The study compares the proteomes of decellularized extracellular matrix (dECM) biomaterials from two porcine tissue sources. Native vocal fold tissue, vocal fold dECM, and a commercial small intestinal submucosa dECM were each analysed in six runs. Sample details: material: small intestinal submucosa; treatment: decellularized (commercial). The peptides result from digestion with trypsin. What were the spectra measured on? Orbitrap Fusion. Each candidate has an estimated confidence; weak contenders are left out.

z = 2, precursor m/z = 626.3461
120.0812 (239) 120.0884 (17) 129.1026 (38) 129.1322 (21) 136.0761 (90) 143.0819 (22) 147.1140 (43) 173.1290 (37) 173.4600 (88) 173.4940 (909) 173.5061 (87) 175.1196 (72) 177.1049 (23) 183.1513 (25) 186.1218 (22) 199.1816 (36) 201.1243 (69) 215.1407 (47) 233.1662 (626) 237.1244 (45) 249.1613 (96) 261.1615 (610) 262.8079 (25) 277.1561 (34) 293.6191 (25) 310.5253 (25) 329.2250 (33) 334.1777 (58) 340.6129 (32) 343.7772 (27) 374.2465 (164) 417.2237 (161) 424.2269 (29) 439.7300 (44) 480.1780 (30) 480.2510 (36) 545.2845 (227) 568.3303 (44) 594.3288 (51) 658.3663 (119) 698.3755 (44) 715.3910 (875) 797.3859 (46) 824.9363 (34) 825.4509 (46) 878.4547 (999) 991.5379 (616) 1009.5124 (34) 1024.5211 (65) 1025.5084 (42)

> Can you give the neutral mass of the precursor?
1250.678 Da, the result of (m/z minus 1.00728) times 2.

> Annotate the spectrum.
878.4547 (y8), 715.3910 (y7), 233.1662 (a2), 991.5379 (y9), 261.1615 (b2), 120.0812 (imm(F)), 545.2845 (y5), 374.2465 (b3), 417.2237 (y4), 658.3663 (y6), 249.1613 (int LY-CO), 136.0761 (imm(Y)), 175.1196 (y1), 334.1777 (int LYG), 594.3288 (b5), 439.7300 (y8²⁺), 277.1561 (int LY)

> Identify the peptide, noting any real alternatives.
FLLYGLQGGQR 0.99

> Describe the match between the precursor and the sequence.
The theoretical m/z is 626.3459, which gives an error of +0.4 ppm.

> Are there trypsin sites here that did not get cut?
No, none.

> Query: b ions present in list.
b2, b3 and b5.

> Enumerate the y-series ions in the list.
y1, y4, y5, y6, y7, y8 and y9.